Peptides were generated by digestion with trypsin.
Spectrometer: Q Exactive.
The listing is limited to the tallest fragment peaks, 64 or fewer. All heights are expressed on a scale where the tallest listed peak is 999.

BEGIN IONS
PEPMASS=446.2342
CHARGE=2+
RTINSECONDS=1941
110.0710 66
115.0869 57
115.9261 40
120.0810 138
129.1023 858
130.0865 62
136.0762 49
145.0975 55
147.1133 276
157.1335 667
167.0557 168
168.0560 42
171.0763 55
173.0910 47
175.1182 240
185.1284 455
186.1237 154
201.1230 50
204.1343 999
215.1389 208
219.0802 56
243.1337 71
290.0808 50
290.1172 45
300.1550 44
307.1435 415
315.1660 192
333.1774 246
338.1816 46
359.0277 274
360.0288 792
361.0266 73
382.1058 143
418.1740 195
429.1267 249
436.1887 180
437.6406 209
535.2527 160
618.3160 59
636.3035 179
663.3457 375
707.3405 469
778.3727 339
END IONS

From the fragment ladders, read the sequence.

The neutral mass is 890.454 Da for the 2+ precursor at m/z 446.2342.

y series | from C-terminus | start H2O + H+ (19.018):
y1 147.1133: +128.0955 = K
y2 307.1435: +160.0302 = C(+57.02)
y3 436.1887: +129.0452 = E
y4 535.2527: +99.0640 = V
y5 636.3035: +101.0508 = T
y6 707.3405: +71.0370 = A
y7 778.3727: +71.0322 = A
Difference between MH+ and the last y ion: 113.09 = L/I

This spectrum was matched to LAATVEC[Carbamidomethyl]K, which has a computed mass of 890.453 Da. The ladders do not distinguish L from I.

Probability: 0.99
Explained peaks: y1-H2O (129.1023), y1-NH3 (130.0865), y1 (147.1133), a2 (157.1335), b2 (185.1284), y2-NH3 (290.1172), y2 (307.1435), y3-H2O (418.1740), y3 (436.1887), y4 (535.2527), y5 (636.3035), y6 (707.3405), y7 (778.3727)